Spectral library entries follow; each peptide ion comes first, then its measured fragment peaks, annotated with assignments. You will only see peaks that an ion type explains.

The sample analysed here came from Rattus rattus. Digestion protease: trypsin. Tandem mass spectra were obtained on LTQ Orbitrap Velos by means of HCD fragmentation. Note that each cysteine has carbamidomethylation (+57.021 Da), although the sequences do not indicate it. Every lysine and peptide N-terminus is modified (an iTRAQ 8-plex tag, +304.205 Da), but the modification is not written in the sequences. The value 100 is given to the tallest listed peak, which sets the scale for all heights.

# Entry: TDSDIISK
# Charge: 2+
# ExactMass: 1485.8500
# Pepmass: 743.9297
peak_mz;Rel. Int.;annotation
300.082;5;internal DSD-H2O
305.210;8;tag ion
316.151;4;internal SDI
318.092;6;internal DSD
406.256;9;b1
451.315;17;y1
503.273;6;b2-H2O
521.284;37;b2
538.347;18;y2
590.311;3;b3-H2O
608.316;7;b3
651.429;6;y3
705.333;16;b4-H2O
723.343;100;b4
808.432;7;a5
818.415;3;b5-H2O
836.428;18;b5
949.513;3;b6
Confidence: high, 99%

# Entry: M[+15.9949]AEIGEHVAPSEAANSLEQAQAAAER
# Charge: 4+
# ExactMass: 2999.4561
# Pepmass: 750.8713
peak_mz;Rel. Int.;annotation
101.071;11;Imm-Q
102.055;14;Imm-E
110.072;29;Imm-H
175.119;46;y1
184.072;12;internal NS-H2O
200.103;14;internal QA
202.083;10;internal NS
304.162;14;y2
314.137;16;internal PSE
375.199;31;y3
385.173;27;internal APSE
446.235;38;y4
452.245;10;b1
456.210;14;internal PSEAA
517.274;56;y5
544.770;88;b7 2+
594.305;43;b8 2+
628.307;15;y6-NH3
629.823;92;b9 2+
630.328;100;b9 2+ iso1
645.332;55;y6
652.324;15;b3
712.862;16;b11-H2O 2+
716.371;71;y7
777.384;20;b12-H2O 2+
786.386;51;b12 2+
821.906;48;b13 2+
827.406;20;y8-NH3
844.429;56;y8
857.424;30;b14 2+
887.476;13;b6-CH4SO
914.443;10;b15 2+
948.956;21;b16-H2O 2+
951.474;37;b6
955.459;11;y9-H2O
956.456;11;y9-H2O iso1
973.472;67;y9
1086.554;13;y10
1088.533;19;b7
1187.602;18;b8
1194.642;14;b9-CH4SO
1258.636;32;b9
Confidence: high, 99%